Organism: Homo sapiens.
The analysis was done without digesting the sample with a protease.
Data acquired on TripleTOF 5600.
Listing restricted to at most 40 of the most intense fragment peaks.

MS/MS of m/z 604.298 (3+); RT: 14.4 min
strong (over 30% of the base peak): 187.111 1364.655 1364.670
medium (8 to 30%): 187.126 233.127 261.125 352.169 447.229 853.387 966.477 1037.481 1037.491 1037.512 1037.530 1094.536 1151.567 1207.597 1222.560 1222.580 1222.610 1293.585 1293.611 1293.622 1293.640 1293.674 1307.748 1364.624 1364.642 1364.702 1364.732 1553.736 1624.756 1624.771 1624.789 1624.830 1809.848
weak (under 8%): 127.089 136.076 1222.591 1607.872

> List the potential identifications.
GPPAYHETLAGGAAAPYPA
How sure: 0.99

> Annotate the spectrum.
ion	m/z
y2	187.111
b15	1364.655
b14	1293.622
b13	1222.580
b10	1037.512
b17	1624.771
b12	1151.567
b11	1094.536
b9	966.477
int PY	261.125
y4	447.229
b8	853.387
Y immonium	136.076
a2	127.089

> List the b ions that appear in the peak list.
b8, b9, b10, b11, b12, b13, b14, b15 and b17.

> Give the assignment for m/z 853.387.
Assignment for m/z 853.387: b8, i.e. the first 8 residues (GPPAYHET), charge 1+.

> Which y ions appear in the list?
y2 and y4.